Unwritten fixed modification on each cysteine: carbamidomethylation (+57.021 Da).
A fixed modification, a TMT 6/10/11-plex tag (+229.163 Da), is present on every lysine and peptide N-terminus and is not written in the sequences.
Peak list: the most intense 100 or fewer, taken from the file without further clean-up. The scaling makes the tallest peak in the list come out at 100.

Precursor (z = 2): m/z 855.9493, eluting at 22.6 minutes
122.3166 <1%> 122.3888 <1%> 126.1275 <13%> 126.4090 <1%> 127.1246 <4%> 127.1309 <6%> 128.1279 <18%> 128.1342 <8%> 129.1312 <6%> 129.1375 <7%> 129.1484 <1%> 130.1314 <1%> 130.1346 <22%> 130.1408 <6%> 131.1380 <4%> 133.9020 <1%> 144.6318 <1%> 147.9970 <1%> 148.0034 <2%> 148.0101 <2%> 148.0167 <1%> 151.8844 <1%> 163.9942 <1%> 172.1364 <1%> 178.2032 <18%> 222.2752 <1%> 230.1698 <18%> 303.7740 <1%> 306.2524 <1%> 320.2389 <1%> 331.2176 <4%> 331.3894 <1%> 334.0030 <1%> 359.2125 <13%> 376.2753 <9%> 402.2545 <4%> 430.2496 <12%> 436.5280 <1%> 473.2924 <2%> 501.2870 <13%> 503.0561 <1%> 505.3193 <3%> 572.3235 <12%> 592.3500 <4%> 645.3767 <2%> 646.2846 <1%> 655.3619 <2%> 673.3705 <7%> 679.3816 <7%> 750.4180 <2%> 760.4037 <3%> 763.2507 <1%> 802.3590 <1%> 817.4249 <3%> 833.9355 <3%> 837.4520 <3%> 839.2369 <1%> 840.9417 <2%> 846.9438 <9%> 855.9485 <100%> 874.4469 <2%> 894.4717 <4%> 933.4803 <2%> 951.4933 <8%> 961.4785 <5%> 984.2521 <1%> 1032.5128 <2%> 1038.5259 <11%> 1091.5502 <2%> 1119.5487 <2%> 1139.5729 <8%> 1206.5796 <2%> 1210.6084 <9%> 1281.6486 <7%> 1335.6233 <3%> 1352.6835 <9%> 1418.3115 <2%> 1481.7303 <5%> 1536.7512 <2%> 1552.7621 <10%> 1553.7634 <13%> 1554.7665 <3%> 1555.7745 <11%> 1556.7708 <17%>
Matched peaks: 376.2753 -> y1; 505.3193 -> y2; 592.3500 -> y3; 679.3816 -> y4; 750.4180 -> y5; 837.4520 -> y6; 894.4717 -> y7; 951.4933 -> y8; 1038.5259 -> y9; 1139.5729 -> y10; 1210.6084 -> y11; 1281.6486 -> y12; 1352.6835 -> y13; 359.2125 -> b1; 430.2496 -> b2; 501.2870 -> b3; 572.3235 -> b4; 673.3705 -> b5; 760.4037 -> b6; 817.4249 -> b7; 874.4469 -> b8; 961.4785 -> b9; 1032.5128 -> b10; 1119.5487 -> b11; 1206.5796 -> b12; 1335.6233 -> b13; 933.4803 -> y8-H2O; 655.3619 -> b5-H2O; 331.2176 -> a1; 402.2545 -> a2; 473.2924 -> a3; 645.3767 -> a5; 1091.5502 -> a11; 846.9438 -> prec-H2O++; 855.9485 -> prec++; 230.1698 -> cleaved tag; 126.1275 -> reporter; 127.1246 -> reporter; 127.1309 -> reporter; 128.1279 -> reporter; 128.1342 -> reporter; 129.1312 -> reporter; 129.1375 -> reporter; 130.1314 -> reporter; 130.1346 -> reporter; 130.1408 -> reporter; 131.1380 -> reporter
Call: EAAATSGGSASSEK
Estimated confidence: 99%
Chemical formula: C64[13C]8H121N17[15N]2O28 | Calculated mass: 1709.8838 Da | Cleavages seen: 13 of 13 | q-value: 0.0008 | From protein: Electron transfer flavoprotein subunit alpha, mitochondrial (Etfa, Q99LC5) | Protein positions: 174-187 | Taxon: Mus musculus | Measured neutral mass: 1709.884 Da | Peptide ends: one end was not made by the enzyme | Order not fixed by the main ion series: none

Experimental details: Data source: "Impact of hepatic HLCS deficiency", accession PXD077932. Sample from Mus musculus. Experimental condition: run type: fraction series; material: liver; genotype: Hlcs floxed; time: 24 h fasted; tmt mix: eGFP-injected control and iCre-injected Hlcs liver knockout; fraction: 12. Proteins were subjected to digestion with trypsin. Acquisition: HCD on Orbitrap Fusion Lumos.